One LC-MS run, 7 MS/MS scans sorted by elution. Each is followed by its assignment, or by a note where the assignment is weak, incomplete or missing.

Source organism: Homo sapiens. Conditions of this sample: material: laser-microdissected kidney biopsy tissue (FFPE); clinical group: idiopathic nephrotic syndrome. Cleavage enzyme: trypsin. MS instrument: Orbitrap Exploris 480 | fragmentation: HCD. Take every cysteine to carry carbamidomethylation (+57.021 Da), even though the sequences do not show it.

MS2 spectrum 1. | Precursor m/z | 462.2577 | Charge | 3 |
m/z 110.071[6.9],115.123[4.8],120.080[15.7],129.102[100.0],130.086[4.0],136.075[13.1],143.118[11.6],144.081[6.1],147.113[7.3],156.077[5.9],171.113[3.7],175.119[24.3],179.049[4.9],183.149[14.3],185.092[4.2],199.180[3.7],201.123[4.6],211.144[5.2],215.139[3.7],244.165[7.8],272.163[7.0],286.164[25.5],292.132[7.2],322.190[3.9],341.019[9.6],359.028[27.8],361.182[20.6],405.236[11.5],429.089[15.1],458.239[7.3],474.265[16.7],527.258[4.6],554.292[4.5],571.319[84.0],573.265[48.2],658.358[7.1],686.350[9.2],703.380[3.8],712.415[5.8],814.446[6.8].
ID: KE[+14.0157]WDLKPIADR, 0.70; else K[+14.0157]EWDLKPIADR, 0.20
Organism: Homo sapiens
Peak annotations (best match): 175.119 (y1+) | 361.182 (y3+) | 474.265 (y4+) | 571.319 (y5+) | 286.164 (y5++) | 272.163 (b2+) | 458.239 (b3+) | 573.265 (b4+) | 686.350 (b5+) | 814.446 (b6+) | 554.292 (y5-NH3+) | 244.165 (a2+) | 658.358 (a5+) | 183.149 (internal PI-CO) | 211.144 (internal PI)

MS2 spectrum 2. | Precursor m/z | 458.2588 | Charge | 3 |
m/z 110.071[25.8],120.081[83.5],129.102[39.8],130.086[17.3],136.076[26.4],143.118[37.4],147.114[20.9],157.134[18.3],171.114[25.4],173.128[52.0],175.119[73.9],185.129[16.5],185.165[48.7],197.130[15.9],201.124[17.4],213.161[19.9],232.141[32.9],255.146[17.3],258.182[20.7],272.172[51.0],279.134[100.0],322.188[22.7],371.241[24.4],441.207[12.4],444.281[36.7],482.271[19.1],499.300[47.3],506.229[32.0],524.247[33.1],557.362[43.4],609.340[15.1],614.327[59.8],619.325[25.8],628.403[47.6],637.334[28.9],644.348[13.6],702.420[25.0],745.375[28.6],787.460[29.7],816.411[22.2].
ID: K[+14.0157]TTVLAMDQVPR, 0.85; else other, 0.15
Error: +0.1 ppm
Organism: Homo sapiens
Peak annotations: 175.119 (y1+) | 272.172 (y2+) | 371.241 (y3+) | 499.300 (y4+) | 614.327 (y5+) | 816.411 (y7+) | 444.281 (b4+) | 557.362 (b5+) | 628.403 (b6+) | 255.146 (y2-NH3+) | 482.271 (y4-NH3+)

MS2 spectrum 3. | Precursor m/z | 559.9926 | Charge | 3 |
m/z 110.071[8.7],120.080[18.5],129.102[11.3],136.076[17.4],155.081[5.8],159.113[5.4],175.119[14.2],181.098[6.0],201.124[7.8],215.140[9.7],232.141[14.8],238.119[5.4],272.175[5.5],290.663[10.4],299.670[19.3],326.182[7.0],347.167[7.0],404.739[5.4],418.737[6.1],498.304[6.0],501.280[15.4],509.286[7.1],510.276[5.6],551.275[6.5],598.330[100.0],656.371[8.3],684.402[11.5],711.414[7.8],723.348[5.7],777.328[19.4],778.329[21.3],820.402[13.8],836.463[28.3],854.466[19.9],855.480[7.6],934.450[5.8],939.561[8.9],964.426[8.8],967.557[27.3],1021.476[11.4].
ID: none found

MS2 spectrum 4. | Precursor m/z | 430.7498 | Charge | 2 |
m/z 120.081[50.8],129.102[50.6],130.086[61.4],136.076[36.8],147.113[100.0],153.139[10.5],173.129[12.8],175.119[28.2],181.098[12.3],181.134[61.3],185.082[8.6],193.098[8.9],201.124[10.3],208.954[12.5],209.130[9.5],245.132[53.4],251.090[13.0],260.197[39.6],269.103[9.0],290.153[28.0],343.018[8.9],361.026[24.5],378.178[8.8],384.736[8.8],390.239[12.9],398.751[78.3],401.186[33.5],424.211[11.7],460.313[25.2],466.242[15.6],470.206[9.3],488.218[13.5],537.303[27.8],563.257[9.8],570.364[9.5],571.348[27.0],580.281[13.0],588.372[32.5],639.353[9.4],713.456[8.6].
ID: [+27.9949]-MLQSIIK, 0.45; else [+27.9949]-MLQSLLK, 0.45
Peak annotations (best match): 147.113 (y1+) | 260.197 (y2+) | 460.313 (y4+) | 588.372 (y5+) | 401.186 (b3+) | 488.218 (b4+) | 129.102 (y1-H2O+) | 130.086 (y1-NH3+) | 570.364 (y5-H2O+) | 571.348 (y5-NH3+) | 470.206 (b4-H2O+) | 245.132 (a2+) | 173.129 (internal SI-CO) | 201.124 (internal SI)

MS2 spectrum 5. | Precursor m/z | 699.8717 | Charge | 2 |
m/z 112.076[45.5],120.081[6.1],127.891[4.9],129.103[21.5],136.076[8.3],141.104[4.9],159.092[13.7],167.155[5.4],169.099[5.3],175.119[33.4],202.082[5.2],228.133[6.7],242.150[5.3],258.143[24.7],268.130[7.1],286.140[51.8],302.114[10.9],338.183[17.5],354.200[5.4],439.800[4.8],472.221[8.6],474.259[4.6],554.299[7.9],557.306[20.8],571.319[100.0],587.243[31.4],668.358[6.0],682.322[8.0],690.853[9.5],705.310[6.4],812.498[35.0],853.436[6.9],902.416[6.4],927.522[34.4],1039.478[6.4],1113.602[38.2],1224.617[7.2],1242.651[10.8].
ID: K[+27.9949]EWDLKPIADR, 0.70; else [+27.9949]-KEWDLKPIADR, 0.20
Organism: Homo sapiens
Peak annotations (best match): 175.119 (y1+) | 474.259 (y4+) | 571.319 (y5+) | 812.498 (y7+) | 927.522 (y8+) | 1113.602 (y9+) | 557.306 (y9++) | 1242.651 (y10+) | 286.140 (b2+) | 472.221 (b3+) | 587.243 (b4+) | 1224.617 (b10+) | 554.299 (y5-NH3+) | 268.130 (b2-H2O+) | 682.322 (b5-H2O+) | 129.103 (a1+) | 258.143 (a2+) | 302.114 (internal WD) | 159.092 (immonium W)

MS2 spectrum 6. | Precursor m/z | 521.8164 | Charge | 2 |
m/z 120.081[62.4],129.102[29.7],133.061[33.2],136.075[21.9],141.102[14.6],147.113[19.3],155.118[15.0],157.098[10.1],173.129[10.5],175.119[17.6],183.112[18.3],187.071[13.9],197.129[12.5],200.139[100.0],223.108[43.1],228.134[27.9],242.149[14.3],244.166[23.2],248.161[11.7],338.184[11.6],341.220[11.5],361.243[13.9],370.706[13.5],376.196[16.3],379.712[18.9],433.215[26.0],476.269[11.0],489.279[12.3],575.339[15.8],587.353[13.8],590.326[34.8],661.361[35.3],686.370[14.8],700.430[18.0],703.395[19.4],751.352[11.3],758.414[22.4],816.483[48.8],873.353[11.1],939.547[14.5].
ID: GVSVLVLEAR, 0.65; else other, 0.35
Peak annotations: 175.119 (y1+) | 587.353 (y5+) | 700.430 (y6+) | 157.098 (b2+) | 129.102 (a2+)

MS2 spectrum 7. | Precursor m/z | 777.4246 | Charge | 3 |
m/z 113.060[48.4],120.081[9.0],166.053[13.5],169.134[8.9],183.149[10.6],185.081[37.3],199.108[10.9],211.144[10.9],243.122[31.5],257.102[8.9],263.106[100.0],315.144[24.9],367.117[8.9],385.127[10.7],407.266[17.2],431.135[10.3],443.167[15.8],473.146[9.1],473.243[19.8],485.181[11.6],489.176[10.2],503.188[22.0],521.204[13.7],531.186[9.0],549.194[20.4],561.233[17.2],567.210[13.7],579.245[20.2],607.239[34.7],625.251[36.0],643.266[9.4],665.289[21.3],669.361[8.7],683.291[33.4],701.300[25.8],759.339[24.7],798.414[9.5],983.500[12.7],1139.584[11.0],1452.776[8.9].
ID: YAHLVDVGQVGVNVPIPVPLPM[+15.9949], 0.85; else other, 0.15
Error: +0.7 ppm
Organism: Homo sapiens
Termini: one end was not made by the enzyme
Peak annotations: 166.053 (y1+) | 263.106 (y2+) | 473.243 (y4+) | 669.361 (y6+) | 798.414 (b7+) | 983.500 (b9+) | 1139.584 (b11+) | 199.108 (y2-CH4SO+) | 407.266 (internal VPIP)